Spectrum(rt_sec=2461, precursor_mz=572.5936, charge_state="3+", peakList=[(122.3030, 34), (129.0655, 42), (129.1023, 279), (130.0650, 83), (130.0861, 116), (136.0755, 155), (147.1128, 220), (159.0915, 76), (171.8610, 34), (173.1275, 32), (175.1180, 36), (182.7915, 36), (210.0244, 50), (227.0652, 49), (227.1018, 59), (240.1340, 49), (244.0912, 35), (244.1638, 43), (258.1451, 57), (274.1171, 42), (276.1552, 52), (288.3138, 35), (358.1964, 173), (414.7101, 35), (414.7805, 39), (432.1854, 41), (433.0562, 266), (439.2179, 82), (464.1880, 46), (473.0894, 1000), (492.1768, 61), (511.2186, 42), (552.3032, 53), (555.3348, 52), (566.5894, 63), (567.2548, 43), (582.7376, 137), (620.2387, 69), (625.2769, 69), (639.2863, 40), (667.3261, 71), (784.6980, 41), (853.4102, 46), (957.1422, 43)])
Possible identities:
- (-17.03)-QDQHQKDWDIYEK, probability 99%
Error: +0.1 ppm; Share of listed intensity explained: 41%; Cleavages seen: 9 of 12; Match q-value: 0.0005; Source protein: Sporulation-specific protein 22 (SPO22, P40511); Organism: Saccharomyces cerevisiae
Assigned peaks: 147.1128 [y1], 276.1552 [y2], 439.2179 [y3], 552.3032 [y4], 667.3261 [y5], 853.4102 [y6], 227.0652 [b2], 492.1768 [b4], 620.2387 [b5], 432.1854 [b7^2], 582.7376 [b9^2], 639.2863 [b10^2], 129.1023 [y1-H2O], 130.0861 [y1-NH3], 258.1451 [y2-H2O], 464.1880 [a4], 566.5894 [precursor-H2O^3], 136.0755 [imm Y], 159.0915 [imm W]

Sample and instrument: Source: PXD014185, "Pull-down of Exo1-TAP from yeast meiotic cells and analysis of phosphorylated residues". The sample analysed here came from Saccharomyces cerevisiae. Study of how the Cdc5 kinase phosphorylates the nuclease Exo1 during meiotic recombination in budding yeast. TAP-tagged Exo1 was pulled down from synchronous ndt80-deleted meiotic cells after induction of CDC5, and the gel band was analysed to map phosphorylated residues. Sample details: strain: VBD2070; material: meiotic cells; genotype: ndt80 deletion, Exo1-TAP, inducible CDC5; treatment: CDC5 induction; time: 8 h 15 min in meiosis (1 h 15 min after CDC5 induction); medium: sporulation medium; extract: Exo1-TAP pull-down, excised gel band. The proteins had been digested by trypsin. Note that the data were acquired on Q Exactive HF-X with HCD fragmentation.